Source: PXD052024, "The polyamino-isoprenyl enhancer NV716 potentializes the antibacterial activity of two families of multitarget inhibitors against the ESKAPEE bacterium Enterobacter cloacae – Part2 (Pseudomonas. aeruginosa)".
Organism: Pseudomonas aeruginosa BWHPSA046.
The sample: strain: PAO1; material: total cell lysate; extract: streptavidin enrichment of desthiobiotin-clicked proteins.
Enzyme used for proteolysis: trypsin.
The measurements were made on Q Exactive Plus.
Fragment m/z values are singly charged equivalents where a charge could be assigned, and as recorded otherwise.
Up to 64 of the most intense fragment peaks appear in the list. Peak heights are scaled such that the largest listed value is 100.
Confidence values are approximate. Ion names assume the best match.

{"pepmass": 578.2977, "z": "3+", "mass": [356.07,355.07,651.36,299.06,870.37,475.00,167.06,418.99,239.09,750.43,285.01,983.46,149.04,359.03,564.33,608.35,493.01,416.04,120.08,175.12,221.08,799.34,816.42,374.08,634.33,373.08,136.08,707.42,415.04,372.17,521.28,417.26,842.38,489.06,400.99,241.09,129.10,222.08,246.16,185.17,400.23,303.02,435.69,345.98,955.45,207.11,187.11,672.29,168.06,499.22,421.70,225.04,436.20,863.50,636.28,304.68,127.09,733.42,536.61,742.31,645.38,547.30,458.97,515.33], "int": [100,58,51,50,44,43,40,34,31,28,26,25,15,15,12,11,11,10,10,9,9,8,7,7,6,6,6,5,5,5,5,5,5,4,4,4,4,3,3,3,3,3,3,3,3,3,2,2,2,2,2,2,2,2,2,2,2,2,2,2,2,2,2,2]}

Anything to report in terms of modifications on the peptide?
Affirmative: carbamylation on K14.

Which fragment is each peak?
ion	m/z
y1 +R	175.12
y2 +A	246.16
y3 +K(+43.01)	417.26
y4 +F	564.33
y5 +S	651.36
y6 +V	750.43
y7 +I	863.50
b3 +YAH	372.17
b7	742.31
b8 +G	799.34
b9 +A	870.37
b9²⁺	435.69
b10 +I	983.46
y3-NH3	400.23
y4-NH3	547.30
y5-NH3	634.33
a2	207.11
a9	842.38
immonium F	120.08
immonium Y	136.08

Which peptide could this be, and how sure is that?
YAHPGSEGAIVSFK(+43.01)AR, 90%

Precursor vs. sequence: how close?
The m/z should be 578.2970 in theory, so the error is +1.2 ppm.

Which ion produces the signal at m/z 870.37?
You are looking at b9 at m/z 870.37, which corresponds to the first 9 residues (YAHPGSEGA), charge 1+.

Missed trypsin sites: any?
No, none.

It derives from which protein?
Aldehyde dehydrogenase domain-containing protein (ALP65_04500, A0A3M5EA32), residues 4 to 19 (other genes whose proteins hold it: 8).